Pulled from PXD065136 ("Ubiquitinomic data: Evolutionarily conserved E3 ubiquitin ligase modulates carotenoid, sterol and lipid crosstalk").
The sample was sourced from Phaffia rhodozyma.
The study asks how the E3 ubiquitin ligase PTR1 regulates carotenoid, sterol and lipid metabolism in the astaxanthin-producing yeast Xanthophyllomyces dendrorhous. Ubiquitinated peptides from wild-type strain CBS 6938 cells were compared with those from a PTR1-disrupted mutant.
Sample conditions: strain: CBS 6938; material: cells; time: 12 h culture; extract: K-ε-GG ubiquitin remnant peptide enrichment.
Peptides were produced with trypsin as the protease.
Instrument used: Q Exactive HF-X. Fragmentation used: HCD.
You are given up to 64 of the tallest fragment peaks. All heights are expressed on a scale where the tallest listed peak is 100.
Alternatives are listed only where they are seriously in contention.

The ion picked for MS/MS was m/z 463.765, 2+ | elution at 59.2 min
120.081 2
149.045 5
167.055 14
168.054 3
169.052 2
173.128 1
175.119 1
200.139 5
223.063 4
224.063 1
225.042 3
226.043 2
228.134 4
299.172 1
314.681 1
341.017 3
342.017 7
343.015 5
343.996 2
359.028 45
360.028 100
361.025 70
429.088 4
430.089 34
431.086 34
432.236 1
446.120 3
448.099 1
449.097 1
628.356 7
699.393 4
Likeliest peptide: NLAPVWAR 90%
PTMs: none
Elemental formula: C43H67N13O10
Calculated mass: 925.5134 Da
Intensity explained: 7%
Cleavages seen: 4 of 7
Source protein: Mitochondrial/chloroplast ribosomal protein S9 (A0A0F7SLX7)
Location: 260-267
Taxon: Phaffia rhodozyma
Measured neutral mass: 925.515 Da
Fragment matches: 175.119 [y1]; 200.139 [a2]; 228.134 [b2]; 299.172 [b3]; 314.681 [y5²⁺]; 432.236 [y3]; 628.356 [y5]; 699.393 [y6]